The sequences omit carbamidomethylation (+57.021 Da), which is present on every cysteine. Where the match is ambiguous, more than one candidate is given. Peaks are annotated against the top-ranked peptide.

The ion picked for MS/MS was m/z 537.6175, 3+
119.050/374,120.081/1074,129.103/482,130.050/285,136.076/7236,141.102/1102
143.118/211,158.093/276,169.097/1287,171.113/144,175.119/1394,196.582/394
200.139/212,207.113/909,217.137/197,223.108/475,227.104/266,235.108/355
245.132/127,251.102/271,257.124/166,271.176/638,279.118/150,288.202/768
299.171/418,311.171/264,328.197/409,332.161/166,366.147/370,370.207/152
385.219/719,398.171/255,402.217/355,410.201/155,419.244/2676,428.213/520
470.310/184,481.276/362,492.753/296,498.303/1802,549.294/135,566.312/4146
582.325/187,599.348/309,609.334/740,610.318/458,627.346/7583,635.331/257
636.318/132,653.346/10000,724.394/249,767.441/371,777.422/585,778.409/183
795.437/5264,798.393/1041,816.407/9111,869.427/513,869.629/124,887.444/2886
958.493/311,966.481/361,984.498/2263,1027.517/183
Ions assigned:
120.081,F immonium
136.076,Y immonium
141.102,int PA-CO
143.118,int GL-CO
158.093,y(1)-NH3
169.097,int PA
171.113,int GL
175.119,y(1)
200.139,b(2)
207.113,int AY-CO
217.137,int MI-CO
223.108,int YS-CO
227.104,int EP
235.108,int AY
245.132,int MI
251.102,int YS
257.124,int AQG
271.176,y(2)-NH3
279.118,int FM
288.202,y(2)
299.171,int QGL
311.171,b(3)-NH3
328.197,b(3)
332.161,int PAY
366.147,int SFM
370.207,int AQGL
385.219,b(4)
398.171,int YSF
402.217,y(3)-NH3
419.244,y(3)
428.213,int QGLE
470.310,a(5)
481.276,b(5)-NH3
492.753,y(8)^2+
498.303,b(5)
566.312,y(4)
599.348,a(6)
609.334,b(6)-H2O
610.318,b(6)-NH3
627.346,b(6)
635.331,y(5)-H2O
636.318,y(5)-NH3
653.346,y(5)
724.394,b(7)
767.441,a(8)
777.422,b(8)-H2O
778.409,b(8)-NH3
795.437,b(8)
798.393,y(6)-H2O
816.407,y(6)
869.427,y(7)-H2O
887.444,y(7)
958.493,b(9)
966.481,y(8)-H2O
984.498,y(8)
1027.517,b(10)-H2O
Interpretation: KAQGLEPAYSFMIR
How sure: confident
Chemical formula: C73H115N19O20S
Precursor mass error: +1.3 ppm
Bond coverage: 12 of 13
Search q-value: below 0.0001
From protein: Sulfite reductase [NADPH] subunit beta (SMACR_07163, A0A8S8ZTY8)
Protein's organism: Sordaria macrospora
Measured neutral mass: 1609.831 Da
Order not fixed by the main ion series: K1-A2

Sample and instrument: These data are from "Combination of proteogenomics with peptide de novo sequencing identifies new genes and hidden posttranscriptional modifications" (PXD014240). Sample source (organism): Sordaria macrospora. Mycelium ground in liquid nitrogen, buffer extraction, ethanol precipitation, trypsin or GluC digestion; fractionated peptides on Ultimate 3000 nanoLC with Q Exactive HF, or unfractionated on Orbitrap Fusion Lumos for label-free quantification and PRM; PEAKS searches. Sample conditions: strain: R19027 (wild type); genotype: wild type; genome: PRJNA391581; material: mycelium; time: 7 days; medium: BMM liquid medium; method: trypsin digestion, pH 8. Proteolytic enzyme: trypsin.